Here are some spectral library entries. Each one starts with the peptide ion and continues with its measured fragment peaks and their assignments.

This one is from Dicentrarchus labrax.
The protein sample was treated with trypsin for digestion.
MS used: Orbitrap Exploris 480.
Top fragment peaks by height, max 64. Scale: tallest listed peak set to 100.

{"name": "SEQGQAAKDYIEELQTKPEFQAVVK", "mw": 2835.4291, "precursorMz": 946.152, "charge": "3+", "peak_list": {"129.102": [58, "y1-H2O"], "130.086": [16, "y1-NH3"], "136.076": [9, "immonium Y"], "138.055": 6, "147.113": [33, "y1"], "186.090": [5, "internal-QG"], "189.087": [12, "a2"], "217.082": [14, "b2"], "227.103": [6, "internal-PE"], "230.151": [20, "internal-TK"], "242.151": [5, "internal-LQ"], "246.181": [33, "y2"], "259.092": [6, "internal-EE"], "314.146": [6, "internal-QGQ"], "345.141": [10, "b3"], "345.250": [7, "y3"], "402.160": [6, "b4"], "416.287": [8, "y4"], "502.227": [9, "a5"], "523.306": [7, "y9^2+"], "530.221": [7, "b5"], "573.267": [13, "a6"], "601.259": [10, "b6"], "660.808": [9, "b12^2+"], "672.327": 17, "691.419": [6, "y6"], "694.406": [7, "y12^2+"], "725.328": [16, "b13^2+"], "758.917": [5, "y13^2+"], "771.406": 6, "800.427": 6, "802.414": 6, "831.431": 7, "868.456": 9, "874.131": [12, "y23^3+"], "896.428": [6, "b16^2+"], "901.482": 6, "915.420": [9, "b9"], "917.510": [100, "y8"], "928.445": 5, "940.151": [6, "p-H2O^3+"], "940.483": [19, "p-NH3^3+"], "1019.034": [8, "y17^2+"], "1045.608": [18, "y9"], "1078.485": [15, "b10"], "1083.088": [10, "y18^2+"], "1118.604": [14, "y19^2+"], "1146.654": [28, "y10"], "1147.642": 15, "1154.119": [13, "y20^2+"], "1191.567": [17, "b11"], "1238.118": 6, "1246.635": 18, "1248.115": 6, "1257.682": [7, "y11-NH3"], "1274.712": [13, "y11"], "1296.145": [6, "b23^2+"], "1297.112": 6, "1302.663": 6, "1320.609": [12, "b12"], "1449.655": [19, "b13"], "1562.738": [14, "b14"], "1690.802": [9, "b15"], "1691.784": 8}}
Match confidence: 99%